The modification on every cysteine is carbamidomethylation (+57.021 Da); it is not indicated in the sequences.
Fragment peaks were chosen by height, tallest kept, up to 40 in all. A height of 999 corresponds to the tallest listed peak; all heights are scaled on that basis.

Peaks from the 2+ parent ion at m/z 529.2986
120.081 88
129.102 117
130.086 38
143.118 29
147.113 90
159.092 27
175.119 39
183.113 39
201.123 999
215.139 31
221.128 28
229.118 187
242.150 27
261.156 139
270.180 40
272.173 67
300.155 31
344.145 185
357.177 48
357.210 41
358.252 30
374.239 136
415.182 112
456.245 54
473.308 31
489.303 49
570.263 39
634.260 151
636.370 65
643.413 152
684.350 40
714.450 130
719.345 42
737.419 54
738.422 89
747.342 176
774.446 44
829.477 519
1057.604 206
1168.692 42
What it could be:
1. DIDALGVLNK (confidence 0.99)
Formula: C46H80N12O16; Calculated mass: 1056.5815 Da; Cleavages seen: 7 of 9; Protein: Nuclear matrix constituent protein 1-like (LOC107815144, A0AC58TPJ9); Protein positions: 720-729; Measured neutral mass: 1056.583 Da
Identified fragments: 201.123 [a2], 829.477 [y8], 229.118 [b2], 344.145 [b3], 643.413 [y6], 261.156 [y2], 374.239 [y3], 714.450 [y7], 129.102 [y1-18], 415.182 [b4], 147.113 [y1], 357.177 [internal DALG], 357.210 [y3-17], 270.180 [internal LGV], 684.350 [b7], 130.086 [y1-17], 300.155 [internal IDA], 473.308 [y4], 242.150 [internal ALG]

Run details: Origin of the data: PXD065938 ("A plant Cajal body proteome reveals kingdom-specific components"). The specimen is from Nicotiana benthamiana. Sample details: material: leaf nuclear fractions and isolated Cajal bodies; extract: fluorescence-activated sorted nuclei and particles, crosslink reversed; method: label-free, Orbitrap Exploris 480, top20 HCD; pooled peak list. Enzymatic digestion was performed using trypsin. Where isotope peaks gave a fragment's charge, it was converted to its singly charged m/z.